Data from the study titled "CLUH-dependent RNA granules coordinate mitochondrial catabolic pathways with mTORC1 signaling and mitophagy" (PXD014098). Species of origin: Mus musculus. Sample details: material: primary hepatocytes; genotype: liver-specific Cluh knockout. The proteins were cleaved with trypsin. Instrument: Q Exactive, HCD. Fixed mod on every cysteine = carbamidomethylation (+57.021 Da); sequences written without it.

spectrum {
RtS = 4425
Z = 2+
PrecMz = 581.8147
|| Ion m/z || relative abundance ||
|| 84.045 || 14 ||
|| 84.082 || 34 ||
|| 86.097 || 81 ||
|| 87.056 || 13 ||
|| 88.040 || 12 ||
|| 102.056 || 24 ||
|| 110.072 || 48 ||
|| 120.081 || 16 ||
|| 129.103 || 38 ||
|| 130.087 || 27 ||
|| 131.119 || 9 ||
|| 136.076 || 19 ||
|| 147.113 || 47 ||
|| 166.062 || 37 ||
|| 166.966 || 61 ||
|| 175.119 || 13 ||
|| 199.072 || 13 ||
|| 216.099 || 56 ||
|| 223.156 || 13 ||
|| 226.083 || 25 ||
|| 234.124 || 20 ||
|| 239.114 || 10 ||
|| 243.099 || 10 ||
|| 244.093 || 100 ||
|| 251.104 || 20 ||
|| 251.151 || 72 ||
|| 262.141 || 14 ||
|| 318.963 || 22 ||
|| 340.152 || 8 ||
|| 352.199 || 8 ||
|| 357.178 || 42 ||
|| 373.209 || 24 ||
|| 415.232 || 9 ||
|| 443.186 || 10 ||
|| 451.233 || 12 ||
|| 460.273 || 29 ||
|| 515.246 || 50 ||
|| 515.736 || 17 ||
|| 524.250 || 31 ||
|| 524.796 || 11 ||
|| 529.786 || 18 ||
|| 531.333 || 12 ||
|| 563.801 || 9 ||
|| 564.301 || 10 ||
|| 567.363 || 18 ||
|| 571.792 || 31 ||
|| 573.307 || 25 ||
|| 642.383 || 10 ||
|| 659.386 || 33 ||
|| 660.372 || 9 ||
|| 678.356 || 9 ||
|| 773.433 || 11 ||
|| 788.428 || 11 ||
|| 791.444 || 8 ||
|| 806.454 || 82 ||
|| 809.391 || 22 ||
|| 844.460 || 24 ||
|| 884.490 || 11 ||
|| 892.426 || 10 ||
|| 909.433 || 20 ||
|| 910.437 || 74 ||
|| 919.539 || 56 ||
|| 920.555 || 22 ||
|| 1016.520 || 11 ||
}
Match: NELFQRLDK - 0.99
Formula: C51H83N15O16 | Calculated mass: 1161.6142 Da | Error: +0.5 ppm | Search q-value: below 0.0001 | Species: Mus musculus
Ions assigned: 147.113 is y1 | 262.141 is y2 | 659.386 is y5 | 806.454 is y6 | 919.539 is y7 | 460.273 is y7^2+ | 524.796 is y8^2+ | 244.093 is b2 | 357.178 is b3 | 1016.520 is b8 | 129.103 is y1-H2O | 130.087 is y1-NH3 | 226.083 is b2-H2O | 340.152 is b3-NH3 | 87.056 is a1 | 216.099 is a2 | 573.307 is precursor-NH3^2+ | 84.045 is E-H2O immonium | 84.082 is K-NH3 immonium | 86.097 is L/I immonium | 88.040 is D immonium | 102.056 is E immonium | 120.081 is F immonium